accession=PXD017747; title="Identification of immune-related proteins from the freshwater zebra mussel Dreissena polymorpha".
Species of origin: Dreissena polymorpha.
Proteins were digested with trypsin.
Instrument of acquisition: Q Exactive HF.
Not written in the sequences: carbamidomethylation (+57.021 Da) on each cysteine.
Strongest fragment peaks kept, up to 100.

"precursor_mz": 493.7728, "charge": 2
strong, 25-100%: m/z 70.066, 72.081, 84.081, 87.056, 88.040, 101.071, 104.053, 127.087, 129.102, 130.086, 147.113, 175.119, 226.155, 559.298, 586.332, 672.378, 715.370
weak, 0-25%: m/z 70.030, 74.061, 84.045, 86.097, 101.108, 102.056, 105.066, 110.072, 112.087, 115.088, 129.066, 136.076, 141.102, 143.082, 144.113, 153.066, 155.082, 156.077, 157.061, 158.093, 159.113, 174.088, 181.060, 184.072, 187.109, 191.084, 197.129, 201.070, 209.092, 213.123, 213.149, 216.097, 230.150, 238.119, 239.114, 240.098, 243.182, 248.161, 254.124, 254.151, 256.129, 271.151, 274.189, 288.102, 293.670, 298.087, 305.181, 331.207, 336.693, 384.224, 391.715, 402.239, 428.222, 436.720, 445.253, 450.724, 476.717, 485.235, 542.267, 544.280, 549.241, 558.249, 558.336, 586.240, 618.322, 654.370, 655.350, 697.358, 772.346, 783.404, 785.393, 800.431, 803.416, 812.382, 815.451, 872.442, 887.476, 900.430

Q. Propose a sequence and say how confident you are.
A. VSQLNNGVR - 99%

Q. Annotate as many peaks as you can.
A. 175.119 -> y1+, 274.189 -> y2+, 331.207 -> y3+, 445.253 -> y4+, 559.298 -> y5+, 672.378 -> y6+, 336.693 -> y6++, 800.431 -> y7+, 887.476 -> y8+, 187.109 -> b2+, 158.093 -> y1-NH3+, 428.222 -> y4-NH3+, 542.267 -> y5-NH3+, 655.350 -> y6-NH3+, 783.404 -> y7-NH3+, 159.113 -> a2+, 72.081 -> immonium V, 84.045 -> immonium Q-NH3, 86.097 -> immonium L/I, 87.056 -> immonium N, 101.071 -> immonium Q, 112.087 -> immonium R-NH3

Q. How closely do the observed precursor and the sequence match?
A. +0.6 ppm, based on a calculated m/z of 493.7725.

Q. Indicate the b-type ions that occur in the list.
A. b2.

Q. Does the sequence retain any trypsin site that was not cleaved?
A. None were missed.